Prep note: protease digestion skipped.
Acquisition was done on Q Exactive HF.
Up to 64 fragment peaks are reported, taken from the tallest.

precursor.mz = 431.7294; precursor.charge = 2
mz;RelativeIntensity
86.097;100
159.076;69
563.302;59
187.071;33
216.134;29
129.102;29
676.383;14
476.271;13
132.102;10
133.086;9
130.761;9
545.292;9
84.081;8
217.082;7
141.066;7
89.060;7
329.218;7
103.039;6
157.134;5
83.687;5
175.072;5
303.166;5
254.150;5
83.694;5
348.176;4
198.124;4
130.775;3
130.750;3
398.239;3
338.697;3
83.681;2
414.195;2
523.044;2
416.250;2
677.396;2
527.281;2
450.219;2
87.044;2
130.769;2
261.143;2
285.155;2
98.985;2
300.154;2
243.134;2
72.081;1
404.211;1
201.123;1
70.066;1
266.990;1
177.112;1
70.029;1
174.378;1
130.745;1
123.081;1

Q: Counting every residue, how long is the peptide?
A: 8 residues.

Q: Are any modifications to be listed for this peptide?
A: Negative.

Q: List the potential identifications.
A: DAISKSEL
Confidence in the match: near certain, 99%
Other possibilities: -

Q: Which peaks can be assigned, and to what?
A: imm(L/I) (86.097), a2 (159.076), y5 (563.302), b2 (187.071), int. SK (216.134), y6 (676.383), y4 (476.271), y1 (132.102), y5-H2O (545.292), imm(K-NH3) (84.081), int. SE (217.082), int. ISK (329.218), int. SKS (303.166), y3 (348.176), int. SK-H2O (198.124), y6++ (338.697), int. ISKS (416.250), y2 (261.143), int. SKS-H2O (285.155), b3 (300.154), y2-H2O (243.134), int. IS (201.123)

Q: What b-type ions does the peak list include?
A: b2 and b3.

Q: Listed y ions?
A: y1, y2, y3, y4, y5 and y6.

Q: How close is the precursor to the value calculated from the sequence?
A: The calculated m/z equals 431.7295; accordingly, the error equals -0.1 ppm.